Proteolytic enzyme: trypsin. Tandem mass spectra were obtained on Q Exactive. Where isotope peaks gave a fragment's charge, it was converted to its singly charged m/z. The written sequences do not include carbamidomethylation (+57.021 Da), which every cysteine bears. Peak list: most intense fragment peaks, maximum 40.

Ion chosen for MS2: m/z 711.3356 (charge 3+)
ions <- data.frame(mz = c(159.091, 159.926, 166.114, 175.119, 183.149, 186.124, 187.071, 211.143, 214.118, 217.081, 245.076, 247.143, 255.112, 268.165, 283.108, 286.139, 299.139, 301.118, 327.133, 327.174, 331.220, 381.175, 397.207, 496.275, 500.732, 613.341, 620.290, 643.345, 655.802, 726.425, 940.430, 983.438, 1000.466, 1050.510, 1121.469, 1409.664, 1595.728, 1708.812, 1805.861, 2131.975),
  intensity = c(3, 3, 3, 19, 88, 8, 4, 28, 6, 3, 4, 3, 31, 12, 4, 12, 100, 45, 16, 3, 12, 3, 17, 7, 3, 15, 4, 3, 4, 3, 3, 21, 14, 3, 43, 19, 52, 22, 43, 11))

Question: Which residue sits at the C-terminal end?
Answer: The residue is arginine (R).

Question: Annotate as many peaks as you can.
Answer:
  175.119 y1
  331.220 y2
  166.114 y2++
  620.290 y4
  1000.466 y8
  500.732 y8++
  655.802 y10++
  1409.664 y11
  1595.728 y13
  1708.812 y14
  1805.861 y15
  327.133 b2
  983.438 y8-NH3
  299.139 a2
  183.149 internal-PL-CO
  187.071 internal-GE
  211.143 internal-PL
  247.143 internal-VF
  268.165 internal-PLG
  286.139 internal-GEV
  381.175 internal-PGPE
  397.207 internal-PLGE
  496.275 internal-PLGEV
  643.345 internal-PLGEVF

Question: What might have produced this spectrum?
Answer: YYPLGEVFYPGPECERR (confidence 0.99)

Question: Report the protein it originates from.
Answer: IgGFc-binding protein (FCGBP, Q9Y6R7), residues 4800 to 4816.